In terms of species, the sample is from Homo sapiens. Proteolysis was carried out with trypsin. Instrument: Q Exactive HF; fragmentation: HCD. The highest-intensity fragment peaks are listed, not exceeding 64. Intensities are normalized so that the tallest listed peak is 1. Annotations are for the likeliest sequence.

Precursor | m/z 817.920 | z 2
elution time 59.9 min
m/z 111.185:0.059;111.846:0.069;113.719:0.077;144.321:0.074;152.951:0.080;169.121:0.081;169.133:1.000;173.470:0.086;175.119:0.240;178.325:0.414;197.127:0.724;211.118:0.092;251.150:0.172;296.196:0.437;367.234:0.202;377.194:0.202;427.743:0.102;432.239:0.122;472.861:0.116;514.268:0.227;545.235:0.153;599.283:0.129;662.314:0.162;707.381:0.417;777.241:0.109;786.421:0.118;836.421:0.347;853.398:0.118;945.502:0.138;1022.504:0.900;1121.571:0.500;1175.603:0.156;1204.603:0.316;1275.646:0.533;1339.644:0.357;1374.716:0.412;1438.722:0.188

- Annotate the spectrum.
  y1 +R	175.119
y6	707.381
y7 +E	836.421
y8 +W	1022.504
y9 +V	1121.571
y11 +AM(ox)	1339.644
y12 +V	1438.722
b2 +PV	197.127
b3 +V	296.196
b4 +A	367.234
b5 +M(ox)	514.268
y10-CH4SO	1204.603
y11-CH4SO	1275.646
y12-CH4SO	1374.716
a2	169.133

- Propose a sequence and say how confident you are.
  PVVAM(ox)VWEGYNVVR (near certain, 99%)